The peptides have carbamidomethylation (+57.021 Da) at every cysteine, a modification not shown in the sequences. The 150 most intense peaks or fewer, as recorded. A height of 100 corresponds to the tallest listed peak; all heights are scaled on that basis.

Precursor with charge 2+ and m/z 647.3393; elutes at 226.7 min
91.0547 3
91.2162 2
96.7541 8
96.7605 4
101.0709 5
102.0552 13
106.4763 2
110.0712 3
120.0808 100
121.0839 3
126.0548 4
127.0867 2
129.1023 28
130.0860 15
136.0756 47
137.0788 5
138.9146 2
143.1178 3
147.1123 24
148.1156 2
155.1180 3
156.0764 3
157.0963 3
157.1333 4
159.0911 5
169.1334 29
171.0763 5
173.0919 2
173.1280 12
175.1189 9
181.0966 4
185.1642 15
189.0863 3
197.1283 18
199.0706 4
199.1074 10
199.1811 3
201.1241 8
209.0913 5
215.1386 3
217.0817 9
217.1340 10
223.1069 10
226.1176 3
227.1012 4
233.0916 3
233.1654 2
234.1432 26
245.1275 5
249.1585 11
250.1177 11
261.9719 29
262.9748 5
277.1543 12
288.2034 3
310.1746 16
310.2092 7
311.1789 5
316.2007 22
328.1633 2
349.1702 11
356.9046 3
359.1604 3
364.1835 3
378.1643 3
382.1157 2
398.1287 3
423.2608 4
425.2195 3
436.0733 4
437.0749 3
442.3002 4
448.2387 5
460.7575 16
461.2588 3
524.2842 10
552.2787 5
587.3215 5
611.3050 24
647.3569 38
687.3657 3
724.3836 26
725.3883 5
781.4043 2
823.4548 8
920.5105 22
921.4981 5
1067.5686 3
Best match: EPFPVIYVDSK
ID confidence: very high, 99%
Alternatives: none close
Modifications: none | Calculated monoisotopic mass: 1292.6653 Da | Share of listed intensity explained: 60% | Bond coverage: 9 of 10 | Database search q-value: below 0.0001 | Protein: Asparagine--tRNA ligase, cytoplasmic (TRIADDRAFT_38262, B3S7Y6) | Neutral mass: 1292.664 Da | Residues whose order the peaks leave open: E1-P2
Peak assignments:
147.1123,y1
234.1432,y2
349.1702,y3
448.2387,y4
611.3050,y5
724.3836,y6
823.4548,y7
920.5105,y8
460.7575,y8++
1067.5686,y9
227.1012,b2
129.1023,y1-H2O
130.0860,y1-NH3
209.0913,b2-H2O
552.2787,b5-H2O
102.0552,a1
199.1074,a2
169.1334,internal PV-CO
197.1283,internal PV
217.1340,internal PF-CO
245.1275,internal PF
249.1585,internal IY-CO
277.1543,internal IY
310.2092,internal PVI
378.1643,internal YVD
687.3657,internal PVIYVD
120.0808,imm F
136.0756,imm Y
121.0839,imm F 13C
137.0788,imm Y 13C
148.1156,y1 13C
461.2588,y8++ 13C
725.3883,y6 13C

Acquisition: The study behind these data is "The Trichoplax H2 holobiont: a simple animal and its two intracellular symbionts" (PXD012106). The sample was sourced from Trichoplax sp. H2. Conditions of this sample: material: whole animals. Protease for the digest: trypsin. The measurements used Q Exactive as the mass spectrometer and HCD for fragmentation.